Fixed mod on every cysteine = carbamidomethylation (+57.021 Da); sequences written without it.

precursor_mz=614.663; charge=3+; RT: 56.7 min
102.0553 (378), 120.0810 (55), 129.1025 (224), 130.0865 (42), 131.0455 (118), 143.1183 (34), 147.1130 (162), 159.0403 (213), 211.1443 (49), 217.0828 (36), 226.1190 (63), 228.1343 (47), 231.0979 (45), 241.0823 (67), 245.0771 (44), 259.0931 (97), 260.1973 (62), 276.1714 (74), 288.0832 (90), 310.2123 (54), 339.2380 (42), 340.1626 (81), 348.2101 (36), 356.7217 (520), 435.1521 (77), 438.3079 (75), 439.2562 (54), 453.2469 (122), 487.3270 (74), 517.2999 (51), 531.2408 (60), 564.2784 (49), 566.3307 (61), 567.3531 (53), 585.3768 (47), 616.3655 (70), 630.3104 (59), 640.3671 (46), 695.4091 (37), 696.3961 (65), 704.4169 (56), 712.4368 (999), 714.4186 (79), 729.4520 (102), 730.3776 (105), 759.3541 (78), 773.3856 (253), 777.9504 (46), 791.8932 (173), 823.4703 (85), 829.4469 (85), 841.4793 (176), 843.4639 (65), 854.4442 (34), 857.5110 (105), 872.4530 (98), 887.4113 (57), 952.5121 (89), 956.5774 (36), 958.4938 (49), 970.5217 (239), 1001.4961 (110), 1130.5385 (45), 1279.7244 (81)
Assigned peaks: y1 at 147.1130, y2 at 260.1973, y4 at 487.3270, y6 at 712.4368, y6++ at 356.7217, y7 at 841.4793, y8 at 970.5217, y11 at 1279.7244, y11++ at 640.3671, y12++ at 704.4169, y13++ at 777.9504, b1 at 159.0403, b2 at 288.0832, b3 at 435.1521, b6 at 773.3856, b7 at 872.4530, b8 at 1001.4961, b9 at 1130.5385, b13++ at 791.8932, y1-H2O at 129.1025, y1-NH3 at 130.0865, y6-NH3 at 695.4091, y6-NH3++ at 348.2101, y7-H2O at 823.4703, y8-H2O at 952.5121, b7-H2O at 854.4442, a1 at 131.0455, int(PL) at 211.1443, int(PQ) at 226.1190, int(NL) at 228.1343, int(EE-CO) at 231.0979, int(EE-H2O) at 241.0823, int(EE) at 259.0931, int(FK) at 276.1714, int(PLV) at 310.2123, int(KPL) at 339.2380, int(PQN) at 340.1626, int(KPLV) at 438.3079, int(PLVE) at 439.2562, int(PQNL) at 453.2469, int(PQNLI) at 566.3307, imm. E at 102.0553, imm. F at 120.0810
Suggested sequence: (carb)-DEFKPLVEEPQNLIK [99%]
Modifications: carbamylation on the N-terminus | Elemental formula: C83H132N20O27 | Intensity explained: 81% | Source protein: Albumin (ALB, P02768) | Position in protein: 399-413 | Species: Homo sapiens | Precursor neutral mass: 1840.967 Da | Stretches of unproven order: P5-L6, P10-Q11, N12-L13

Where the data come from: The analysed material came from Homo sapiens. Conditions of this sample: clinical group: histologically normal; time: adult; material: esophagus; extract: basic reversed-phase peptide fractionation; method: basic reversed-phase fractionation, LTQ Orbitrap Velos; fraction: 08. Fragmentation mode: HCD.